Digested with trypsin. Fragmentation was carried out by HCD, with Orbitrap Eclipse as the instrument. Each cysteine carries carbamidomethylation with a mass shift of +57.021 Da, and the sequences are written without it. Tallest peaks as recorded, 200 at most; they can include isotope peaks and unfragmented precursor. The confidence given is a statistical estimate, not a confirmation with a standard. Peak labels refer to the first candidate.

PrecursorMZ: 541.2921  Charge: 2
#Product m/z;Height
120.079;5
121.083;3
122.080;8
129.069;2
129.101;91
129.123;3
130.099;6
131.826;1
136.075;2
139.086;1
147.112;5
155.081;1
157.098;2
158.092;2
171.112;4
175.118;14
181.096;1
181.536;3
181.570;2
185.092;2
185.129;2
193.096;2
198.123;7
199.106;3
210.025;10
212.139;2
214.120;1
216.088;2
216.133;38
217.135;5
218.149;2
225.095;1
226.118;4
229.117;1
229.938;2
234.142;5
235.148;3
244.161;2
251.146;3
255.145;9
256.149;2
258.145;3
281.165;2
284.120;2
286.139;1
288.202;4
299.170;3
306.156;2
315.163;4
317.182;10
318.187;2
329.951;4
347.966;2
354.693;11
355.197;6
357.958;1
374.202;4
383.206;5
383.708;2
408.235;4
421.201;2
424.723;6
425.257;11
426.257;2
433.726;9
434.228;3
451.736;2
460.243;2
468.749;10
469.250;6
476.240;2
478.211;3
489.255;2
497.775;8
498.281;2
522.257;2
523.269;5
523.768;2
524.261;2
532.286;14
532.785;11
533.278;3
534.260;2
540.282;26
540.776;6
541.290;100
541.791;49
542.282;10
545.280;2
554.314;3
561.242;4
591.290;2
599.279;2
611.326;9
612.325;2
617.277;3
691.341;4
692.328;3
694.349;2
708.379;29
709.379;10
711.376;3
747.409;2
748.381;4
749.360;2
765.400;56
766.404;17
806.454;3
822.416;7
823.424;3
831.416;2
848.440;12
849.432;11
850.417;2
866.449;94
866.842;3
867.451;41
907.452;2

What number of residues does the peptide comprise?
Its length is 10 residues.

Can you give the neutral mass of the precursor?
The expression (m/z − 1.00728) × 2 evaluates to 1080.570 Da.

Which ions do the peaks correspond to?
[(155.081, "internal GP"), (158.092, "y1-NH3"), (175.118, "y1"), (198.123, "b2-H2O"), (199.106, "b2-NH3"), (216.133, "b2"), (217.135, "b2 M+1"), (288.202, "y2"), (299.170, "b3-H2O"), (317.182, "b3"), (318.187, "b3 M+1"), (354.693, "y6^2"), (355.197, "y6^2 M+1"), (374.202, "b4"), (383.206, "y7^2"), (383.708, "y7^2 M+1"), (408.235, "y3-NH3"), (424.723, "y8-H2O^2"), (425.257, "y3"), (426.257, "y3 M+1"), (433.726, "y8^2"), (434.228, "y8^2 M+1"), (489.255, "y9-NH3^2"), (497.775, "y9^2"), (498.281, "y9^2 M+1"), (532.286, "p-H2O^2"), (532.785, "p-H2O^2 M+1"), (541.290, "p^2"), (541.791, "p^2 M+1"), (554.314, "y4"), (611.326, "y5"), (612.325, "y5 M+1"), (691.341, "y6-NH3"), (708.379, "y6"), (709.379, "y6 M+1"), (748.381, "y7-NH3"), (765.400, "y7"), (766.404, "y7 M+1"), (848.440, "y8-H2O"), (849.432, "y8-NH3"), (866.449, "y8"), (867.451, "y8 M+1"), (907.452, "b9")]

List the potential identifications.
SKTGPGEHLR
Confidence in the match: 0.99
Other contenders: none found

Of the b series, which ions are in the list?
b2, b3, b4 and b9.

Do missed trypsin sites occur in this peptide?
Yes: after K2 (1 in all).

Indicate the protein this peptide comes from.
Thrombospondin-4 (THBS4, P35443), residues 841 to 850.